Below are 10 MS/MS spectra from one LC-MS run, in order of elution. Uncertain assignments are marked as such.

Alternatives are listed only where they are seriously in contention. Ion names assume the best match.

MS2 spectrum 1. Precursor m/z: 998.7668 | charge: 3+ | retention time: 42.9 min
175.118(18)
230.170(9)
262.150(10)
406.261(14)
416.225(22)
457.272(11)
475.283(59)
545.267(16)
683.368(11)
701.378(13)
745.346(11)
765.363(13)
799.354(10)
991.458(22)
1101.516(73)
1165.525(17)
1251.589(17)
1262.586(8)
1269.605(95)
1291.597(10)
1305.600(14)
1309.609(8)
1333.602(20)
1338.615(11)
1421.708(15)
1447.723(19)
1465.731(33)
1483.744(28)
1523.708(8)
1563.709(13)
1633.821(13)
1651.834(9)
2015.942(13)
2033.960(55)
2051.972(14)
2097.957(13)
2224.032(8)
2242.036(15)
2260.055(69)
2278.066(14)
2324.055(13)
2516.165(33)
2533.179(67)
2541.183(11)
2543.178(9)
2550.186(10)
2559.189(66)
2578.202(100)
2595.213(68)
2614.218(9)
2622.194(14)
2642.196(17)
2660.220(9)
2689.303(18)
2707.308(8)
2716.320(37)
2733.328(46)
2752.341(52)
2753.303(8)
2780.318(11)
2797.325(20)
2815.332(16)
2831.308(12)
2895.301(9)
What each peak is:
y13-CH4SO: 1269.605
y11-CH4SO: 1101.516
b2-H3PO4: 475.283
y4-CH4SO: 416.225
y13: 1333.602
y1: 175.118
a2: 545.267
b1: 406.261
y22-H3PO4: 2324.055
b4-H3PO4: 701.378
y20-H3PO4: 2097.957
b11-H3PO4: 1563.709
y7-CH4SO: 745.346
y2: 262.150
b8-H2O: 1291.597
b4: 799.354
b8: 1309.609
Best hit: (+304.21)-TS(+79.97)PEPQRENAS(+79.97)PAPGTTAEEAM(+15.99)SR (0.85)
Elemental formula: C109[13C]7H191N33[15N]2O51P2S
Share of listed intensity explained: 28%
Bonds covered: 6 of 23
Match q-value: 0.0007
Protein match: Large proline-rich protein BAG6 (Bag6, Q9Z1R2)
Stretches of unproven order: S2-E4, P5-E8, N9-S11, P12-M22

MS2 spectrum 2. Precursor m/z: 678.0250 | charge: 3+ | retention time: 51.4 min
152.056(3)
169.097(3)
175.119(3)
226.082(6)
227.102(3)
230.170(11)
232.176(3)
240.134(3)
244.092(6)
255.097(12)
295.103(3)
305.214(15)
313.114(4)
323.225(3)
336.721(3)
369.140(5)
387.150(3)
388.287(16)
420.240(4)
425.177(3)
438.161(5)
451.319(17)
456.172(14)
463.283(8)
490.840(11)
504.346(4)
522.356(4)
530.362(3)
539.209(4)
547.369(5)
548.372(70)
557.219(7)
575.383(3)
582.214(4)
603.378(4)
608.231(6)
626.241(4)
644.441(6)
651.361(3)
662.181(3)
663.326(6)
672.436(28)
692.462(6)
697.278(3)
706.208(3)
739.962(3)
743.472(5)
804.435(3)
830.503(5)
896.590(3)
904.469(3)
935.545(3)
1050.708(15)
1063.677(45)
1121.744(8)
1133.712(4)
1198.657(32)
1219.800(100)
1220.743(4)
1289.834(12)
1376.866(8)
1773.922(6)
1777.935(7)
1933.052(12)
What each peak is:
y6: 1219.800
y2: 548.372
internal-PAAK(+304.21): 672.436
y1: 451.319
intact tag: 305.214
b4-H3PO4: 456.172
b2-H2O: 255.097
y3^2+: 490.840
b5-H3PO4: 557.219
b3-H2O: 369.140
b3: 387.150
internal-AAK(+304.21): 575.383
internal-APA: 240.134
y2-H2O: 530.362
y9^2+: 739.962
Best hit: (+42.01)-TENS(+79.97)TSAPAAK(+304.21)PK(+304.21) (0.70) / (+42.01)-T(+79.97)ENSTSAPAAK(+304.21)PK(+304.21) (0.25)

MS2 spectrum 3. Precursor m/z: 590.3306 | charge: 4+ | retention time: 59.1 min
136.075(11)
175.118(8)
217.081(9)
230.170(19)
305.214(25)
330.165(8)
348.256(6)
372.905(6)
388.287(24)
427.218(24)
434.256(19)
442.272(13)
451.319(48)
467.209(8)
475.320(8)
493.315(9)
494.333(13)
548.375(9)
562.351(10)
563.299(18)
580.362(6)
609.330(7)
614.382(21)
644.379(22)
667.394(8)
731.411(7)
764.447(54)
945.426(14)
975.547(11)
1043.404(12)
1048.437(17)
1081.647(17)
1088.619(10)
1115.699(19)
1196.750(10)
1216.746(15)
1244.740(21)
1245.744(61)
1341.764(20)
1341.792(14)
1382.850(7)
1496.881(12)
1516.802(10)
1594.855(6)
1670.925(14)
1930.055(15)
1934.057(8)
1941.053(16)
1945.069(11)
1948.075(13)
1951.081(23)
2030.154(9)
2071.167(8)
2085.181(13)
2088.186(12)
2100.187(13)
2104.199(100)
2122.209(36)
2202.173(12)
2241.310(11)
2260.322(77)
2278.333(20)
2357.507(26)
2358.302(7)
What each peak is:
y4: 764.447
y1: 451.319
intact tag: 305.214
b3-H3PO4: 644.379
b8-H3PO4: 1496.881
y2-H2O: 562.351
y5: 1196.750
y3: 667.394
y7: 1382.850
b4-H3PO4: 731.411
parent: 2358.302
y2: 580.362
b8: 1594.855
Best hit: (+304.21)-RNS(+79.97)SFSVK(+304.21)PSEK(+304.21) (0.55) / (+304.21)-RNSS(+79.97)FSVK(+304.21)PSEK(+304.21) (0.35) / (+304.21)-RNSSFS(+79.97)VK(+304.21)PSEK(+304.21) (0.10)
Protein match: DENN domain containing 4A (Dennd4a, E9Q8V6)

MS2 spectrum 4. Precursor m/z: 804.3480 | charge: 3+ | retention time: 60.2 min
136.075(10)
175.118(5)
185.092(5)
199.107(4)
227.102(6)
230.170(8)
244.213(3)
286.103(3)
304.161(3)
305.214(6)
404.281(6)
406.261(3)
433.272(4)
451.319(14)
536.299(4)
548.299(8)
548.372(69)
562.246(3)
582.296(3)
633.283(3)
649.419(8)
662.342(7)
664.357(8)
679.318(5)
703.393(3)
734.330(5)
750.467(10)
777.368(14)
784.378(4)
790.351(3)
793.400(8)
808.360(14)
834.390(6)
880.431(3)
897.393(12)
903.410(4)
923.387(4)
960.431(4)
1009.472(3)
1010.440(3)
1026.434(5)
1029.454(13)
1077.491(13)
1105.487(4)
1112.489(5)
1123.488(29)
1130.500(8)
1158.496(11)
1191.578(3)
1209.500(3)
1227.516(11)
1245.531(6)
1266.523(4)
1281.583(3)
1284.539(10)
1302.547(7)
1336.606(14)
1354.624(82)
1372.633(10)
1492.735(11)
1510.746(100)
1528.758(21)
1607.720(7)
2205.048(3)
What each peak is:
y2: 548.372
y9-NH3: 1336.606
y1: 451.319
b5: 777.368
Y immonium: 136.075
y4: 750.467
b3: 548.299
y3: 649.419
b4: 662.342
b6: 834.390
intact tag: 305.214
b7-H3PO4: 903.410
b2: 433.272
b8-H3PO4: 960.431
Best hit: (+304.21)-GADNDGS(+79.97)GSES(+79.97)GYTTPK(+304.21) (0.35) / (+304.21)-GADNDGS(+79.97)GS(+79.97)ESGYTTPK(+304.21) (0.25) / (+304.21)-GADNDGSGS(+79.97)ES(+79.97)GYTTPK(+304.21) (0.15) / (+304.21)-GADNDGS(+79.97)GSESGY(+79.97)TTPK(+304.21) (0.10)
Protein match: FMR1-interacting protein NUFIP2 (Nufip2, Q5F2E7)

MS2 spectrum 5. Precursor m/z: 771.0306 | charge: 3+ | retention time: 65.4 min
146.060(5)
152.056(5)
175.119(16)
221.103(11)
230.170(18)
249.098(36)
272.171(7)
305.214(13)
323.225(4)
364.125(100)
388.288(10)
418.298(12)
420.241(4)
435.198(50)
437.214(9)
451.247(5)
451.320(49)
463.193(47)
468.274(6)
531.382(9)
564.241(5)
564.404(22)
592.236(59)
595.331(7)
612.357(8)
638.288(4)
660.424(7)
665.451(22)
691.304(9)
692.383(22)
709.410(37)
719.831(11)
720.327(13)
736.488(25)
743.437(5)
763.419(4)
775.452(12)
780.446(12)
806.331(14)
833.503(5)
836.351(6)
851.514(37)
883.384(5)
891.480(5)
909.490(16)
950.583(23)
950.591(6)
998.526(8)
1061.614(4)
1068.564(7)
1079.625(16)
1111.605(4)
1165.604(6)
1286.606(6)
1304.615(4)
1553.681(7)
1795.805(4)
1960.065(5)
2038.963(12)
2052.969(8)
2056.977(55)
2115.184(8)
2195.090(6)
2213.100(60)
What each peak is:
y6: 709.410
y6-NH3: 692.383
y1: 175.119
y8: 909.490
intact tag: 305.214
y13-H3PO4^2+ isotope: 720.327
y7: 780.446
b1: 418.298
b4: 775.452
y13-H3PO4^2+: 719.831
b2: 531.382
y5: 612.357
b3: 660.424
y5-NH3: 595.331
y2: 272.171
y14-H3PO4: 1553.681
y8-H2O: 891.480
b9-H3PO4: 1304.615
y7-NH3: 763.419
y16-H3PO4: 1795.805
Best hit: (+304.21)-LLEDS(+79.97)ESEDEAPPSRPR (0.90) / (+304.21)-LLEDSES(+79.97)EDEAPPSRPR (0.10)
Elemental formula: C87[13C]7H153N24[15N]2O39P
Share of listed intensity explained: 22%
Bonds covered: 10 of 16
Protein match: Splicing factor YJU2 (Yju2, Q9D6J3)
Stretches of unproven order: S5-D9, P13-R15

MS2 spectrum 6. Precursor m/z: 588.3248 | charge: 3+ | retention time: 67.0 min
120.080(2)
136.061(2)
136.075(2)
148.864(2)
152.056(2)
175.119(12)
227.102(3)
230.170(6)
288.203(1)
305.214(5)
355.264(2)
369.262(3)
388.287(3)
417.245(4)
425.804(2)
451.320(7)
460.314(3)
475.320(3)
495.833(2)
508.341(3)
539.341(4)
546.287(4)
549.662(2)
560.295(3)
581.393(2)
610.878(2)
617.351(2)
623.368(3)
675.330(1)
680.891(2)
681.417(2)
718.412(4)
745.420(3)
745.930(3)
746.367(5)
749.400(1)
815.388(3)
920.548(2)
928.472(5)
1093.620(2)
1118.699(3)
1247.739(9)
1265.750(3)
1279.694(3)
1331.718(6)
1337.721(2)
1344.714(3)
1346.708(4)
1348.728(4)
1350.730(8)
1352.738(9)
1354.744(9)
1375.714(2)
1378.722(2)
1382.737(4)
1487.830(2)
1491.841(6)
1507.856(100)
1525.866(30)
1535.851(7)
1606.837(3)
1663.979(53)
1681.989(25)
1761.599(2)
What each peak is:
y1: 175.119
intact tag: 305.214
y6: 746.367
y8-H3PO4: 928.472
y3: 417.245
y4: 546.287
b6: 1346.708
y7-H3PO4: 815.388
b1^2+: 369.262
b3-H3PO4^2+: 460.314
b7-H3PO4^2+: 681.417
b2^2+: 425.804
b4-H3PO4^2+: 495.833
y5: 675.330
Best hit: (+304.21)-K(+304.21)LS(+79.97)AEELER (0.90)
Elemental formula: C61[13C]14H130N15[15N]4O26P
Share of listed intensity explained: 13%
Bonds covered: 7 of 8
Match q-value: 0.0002
Protein match: Pre-mRNA-splicing factor CWC25 homolog (Cwc25, Q9DBF7)
Stretches of unproven order: L7-E8

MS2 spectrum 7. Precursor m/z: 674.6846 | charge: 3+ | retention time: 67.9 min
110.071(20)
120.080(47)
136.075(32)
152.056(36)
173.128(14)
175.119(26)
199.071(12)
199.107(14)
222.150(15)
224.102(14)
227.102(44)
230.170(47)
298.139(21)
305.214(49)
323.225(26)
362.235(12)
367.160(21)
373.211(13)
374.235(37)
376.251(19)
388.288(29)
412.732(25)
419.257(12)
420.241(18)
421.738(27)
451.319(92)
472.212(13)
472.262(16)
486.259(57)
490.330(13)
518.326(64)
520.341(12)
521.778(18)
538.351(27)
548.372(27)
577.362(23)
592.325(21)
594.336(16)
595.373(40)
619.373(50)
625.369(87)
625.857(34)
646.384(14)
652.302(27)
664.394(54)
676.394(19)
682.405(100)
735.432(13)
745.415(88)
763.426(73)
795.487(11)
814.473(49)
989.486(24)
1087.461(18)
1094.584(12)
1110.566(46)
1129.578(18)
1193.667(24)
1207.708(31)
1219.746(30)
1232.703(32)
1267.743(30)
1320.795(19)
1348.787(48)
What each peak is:
y4: 682.405
y1: 451.319
b6-H3PO4: 745.415
b3: 518.326
y4-H2O: 664.394
b4: 619.373
intact tag: 305.214
y3: 595.373
y2: 538.351
y3-H2O: 577.362
internal-PEA: 298.139
b5: 676.394
b10-H3PO4: 1129.578
a3: 490.330
b2: 419.257
y2-H2O: 520.341
b1: 362.235
y5: 795.487
Best hit: (+304.21)-GGVTGS(+79.97)PEASISGSK(+304.21) (0.98)
Elemental formula: C70[13C]14H143N18[15N]4O32P
Share of listed intensity explained: 35%
Bonds covered: 10 of 14
Protein match: AHNAK nucleoprotein (Ahnak, E9Q616)
Stretches of unproven order: S6-S10

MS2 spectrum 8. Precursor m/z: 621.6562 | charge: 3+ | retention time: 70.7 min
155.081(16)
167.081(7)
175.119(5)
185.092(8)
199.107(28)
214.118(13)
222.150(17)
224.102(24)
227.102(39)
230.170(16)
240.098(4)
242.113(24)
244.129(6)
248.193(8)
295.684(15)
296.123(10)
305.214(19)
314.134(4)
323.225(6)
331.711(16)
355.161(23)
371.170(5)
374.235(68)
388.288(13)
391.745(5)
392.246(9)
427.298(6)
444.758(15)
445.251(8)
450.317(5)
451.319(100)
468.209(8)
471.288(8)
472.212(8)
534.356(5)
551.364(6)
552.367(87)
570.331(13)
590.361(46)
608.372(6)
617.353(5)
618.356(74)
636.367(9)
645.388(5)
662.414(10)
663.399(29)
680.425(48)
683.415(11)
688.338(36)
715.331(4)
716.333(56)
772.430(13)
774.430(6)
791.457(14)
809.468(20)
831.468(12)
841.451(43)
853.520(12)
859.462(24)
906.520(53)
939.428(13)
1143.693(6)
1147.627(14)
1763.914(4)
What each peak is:
y1: 451.319
y2: 552.367
b3-H3PO4: 618.356
b3: 716.333
y5: 906.520
y3: 680.425
internal-PE: 227.102
a3: 688.338
y3-NH3: 663.399
internal-PE-CO: 199.107
b6-H3PO4: 859.462
internal-PGS-H2O: 224.102
internal-PGS: 242.113
internal-PEQ: 355.161
y4: 809.468
intact tag: 305.214
y3-H2O^2+: 331.711
internal-PG: 155.081
y5-H2O^2+: 444.758
y4-H2O: 791.457
y8: 1147.627
b6-H2O: 939.428
b5-H3PO4: 772.430
y3-H2O: 662.414
internal-SPE-H2O: 296.123
y5-NH3^2+: 445.251
internal-SP: 185.092
b2-H3PO4: 471.288
internal-PGSPE: 468.209
b1: 472.212
internal-SP-H2O: 167.081
y2-H2O: 534.356
internal-SPE: 314.134
Best hit: (+304.21)-S(+79.97)PFPGSPEQTK(+304.21) (0.99)
Elemental formula: C68[13C]14H130N15[15N]4O27P
Share of listed intensity explained: 69%
Bonds covered: 7 of 10
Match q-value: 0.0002
Protein match: tRNA (guanine-N(7)-)-methyltransferase non-catalytic subunit WDR4 (Wdr4, Q9EP82)
Stretches of unproven order: P2-F3, P4-S6

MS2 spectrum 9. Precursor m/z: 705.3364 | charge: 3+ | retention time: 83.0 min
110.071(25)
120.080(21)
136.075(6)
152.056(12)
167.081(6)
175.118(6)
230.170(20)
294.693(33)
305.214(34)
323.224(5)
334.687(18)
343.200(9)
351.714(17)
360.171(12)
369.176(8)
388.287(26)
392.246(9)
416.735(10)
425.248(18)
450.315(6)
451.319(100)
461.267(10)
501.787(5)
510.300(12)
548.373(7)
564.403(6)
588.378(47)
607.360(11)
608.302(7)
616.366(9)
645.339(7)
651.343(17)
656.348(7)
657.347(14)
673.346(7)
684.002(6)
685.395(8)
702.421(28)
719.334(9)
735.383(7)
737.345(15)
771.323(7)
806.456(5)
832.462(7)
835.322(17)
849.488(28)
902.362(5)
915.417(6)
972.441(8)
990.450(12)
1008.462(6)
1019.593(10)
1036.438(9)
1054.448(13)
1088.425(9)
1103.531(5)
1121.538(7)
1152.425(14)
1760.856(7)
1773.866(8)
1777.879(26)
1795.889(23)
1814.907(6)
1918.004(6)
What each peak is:
y1: 451.319
y2: 588.378
intact tag: 305.214
y2^2+: 294.693
y3: 702.421
y4: 849.488
H immonium: 110.071
F immonium: 120.080
y4^2+: 425.248
y3^2+: 351.714
b4: 835.322
b4-H3PO4: 737.345
b7: 1152.425
b7-H3PO4: 1054.448
y6^2+: 510.300
y4-NH3^2+: 416.735
y6: 1019.593
b2-H3PO4: 461.267
b1: 392.246
y3-NH3^2+: 343.200
b7-CH4SO: 1088.425
y3-NH3: 685.395
b4-CH4SO: 771.323
y4-NH3: 832.462
b3-H3PO4: 608.302
parent-CH4SO^3+: 684.002
y6-NH3^2+: 501.787
b5-CH4SO: 902.362
Best hit: (+304.21)-SS(+79.97)M(+15.99)EMEGIFNHK(+304.21) (0.95)
Elemental formula: C75[13C]14H143N18[15N]4O30PS2
Share of listed intensity explained: 59%
Bonds covered: 8 of 11
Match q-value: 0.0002
Protein match: Triple functional domain protein (Trio, Q0KL02)
Stretches of unproven order: S2-E4, M5-E6

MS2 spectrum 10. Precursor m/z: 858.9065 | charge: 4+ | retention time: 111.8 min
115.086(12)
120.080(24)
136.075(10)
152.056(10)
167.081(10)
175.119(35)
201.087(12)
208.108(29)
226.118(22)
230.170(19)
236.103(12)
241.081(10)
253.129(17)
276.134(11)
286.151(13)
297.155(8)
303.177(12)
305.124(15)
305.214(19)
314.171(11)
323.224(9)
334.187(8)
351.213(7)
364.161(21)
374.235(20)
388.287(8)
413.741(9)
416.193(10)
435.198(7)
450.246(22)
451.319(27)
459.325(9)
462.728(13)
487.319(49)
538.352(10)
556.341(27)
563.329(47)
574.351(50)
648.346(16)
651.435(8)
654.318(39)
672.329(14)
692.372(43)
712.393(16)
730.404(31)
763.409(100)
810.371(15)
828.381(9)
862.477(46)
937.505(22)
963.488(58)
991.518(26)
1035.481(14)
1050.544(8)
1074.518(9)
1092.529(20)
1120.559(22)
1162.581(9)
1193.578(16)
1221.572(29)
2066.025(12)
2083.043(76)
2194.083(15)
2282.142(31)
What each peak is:
y6: 763.409
y18: 2083.043
b3-H3PO4: 574.351
b2-H3PO4: 487.319
y4: 563.329
y7: 862.477
y5: 692.372
b3-H2O: 654.318
y1: 175.119
y20: 2282.142
y8: 991.518
F immonium: 120.080
y9: 1120.559
y3: 450.246
internal-PQ: 226.118
intact tag: 305.214
internal-PPRPAE: 648.346
y19-NH3: 2194.083
b3: 672.329
y2-NH3: 286.151
internal-AE: 201.087
y18-NH3: 2066.025
y2: 303.177
internal-FQ: 276.134
internal-AEL: 314.171
b5-H3PO4: 828.381
internal-PQA: 297.155
internal-PPR: 351.213
Best hit: (+304.21)-S(+79.97)LSSS(+79.97)PQAQPPRPAELSDEEVAELFQR (0.85) / (+304.21)-S(+79.97)LSS(+79.97)SPQAQPPRPAELSDEEVAELFQR (0.15)
Elemental formula: C135[13C]7H229N37[15N]2O55P2
Share of listed intensity explained: 58%
Bonds covered: 12 of 26
Protein match: GRIP1-associated protein 1 (Gripap1, Q8VD04)
Stretches of unproven order: S1-S3, S4-Q7, A8-Q9, P10-D18

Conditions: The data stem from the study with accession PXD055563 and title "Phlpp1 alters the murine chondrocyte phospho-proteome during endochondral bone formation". Sample species: Mus musculus. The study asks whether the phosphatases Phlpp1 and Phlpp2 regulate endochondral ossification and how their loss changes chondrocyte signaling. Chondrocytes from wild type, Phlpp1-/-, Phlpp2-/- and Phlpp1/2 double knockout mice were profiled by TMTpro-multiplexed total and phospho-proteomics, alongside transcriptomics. Sample details: material: chondrocytes; extract: phosphopeptide enriched (Fe-NTA); fraction: 08. Digestion protease: trypsin. The instrument was Orbitrap Fusion Lumos.